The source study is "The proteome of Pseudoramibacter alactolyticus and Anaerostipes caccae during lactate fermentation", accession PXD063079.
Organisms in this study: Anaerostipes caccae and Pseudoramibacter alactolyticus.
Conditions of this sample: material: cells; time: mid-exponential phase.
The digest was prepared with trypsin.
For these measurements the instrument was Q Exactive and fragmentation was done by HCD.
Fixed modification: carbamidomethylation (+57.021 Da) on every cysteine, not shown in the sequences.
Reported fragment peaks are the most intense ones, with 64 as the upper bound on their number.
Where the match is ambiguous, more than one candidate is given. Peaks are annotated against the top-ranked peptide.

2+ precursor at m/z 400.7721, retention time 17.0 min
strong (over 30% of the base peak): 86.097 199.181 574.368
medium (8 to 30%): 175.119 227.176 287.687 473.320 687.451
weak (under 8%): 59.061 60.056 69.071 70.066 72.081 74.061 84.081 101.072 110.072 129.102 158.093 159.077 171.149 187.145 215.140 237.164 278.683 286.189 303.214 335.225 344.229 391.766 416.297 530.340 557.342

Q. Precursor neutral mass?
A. 799.530 Da, calculated as (m/z − 1.00728) × 2.

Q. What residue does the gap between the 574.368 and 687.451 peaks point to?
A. That is a gap of 113.083, so it matches leucine or isoleucine (L/I) (residue mass 113.084).

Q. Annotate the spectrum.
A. 74.061 -> imm T, 84.081 -> imm K-NH3, 86.097 -> imm L/I, 158.093 -> y1-NH3, 159.077 -> TG internal, 175.119 -> y1, 187.145 -> IT-CO internal, 199.181 -> a2, 215.140 -> IT internal, 227.176 -> b2, 237.164 -> y4^2, 278.683 -> y5-H2O^2, 286.189 -> y2-NH3, 287.687 -> y5^2, 303.214 -> y2, 335.225 -> y6-H2O^2, 344.229 -> y6^2, 391.766 -> p-H2O^2, 416.297 -> y3, 473.320 -> y4, 557.342 -> y5-NH3, 574.368 -> y5, 687.451 -> y6

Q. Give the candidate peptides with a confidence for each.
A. IITGLKR (high)

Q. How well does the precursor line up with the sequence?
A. theoretical_mz=400.7713; error=+2.1 ppm.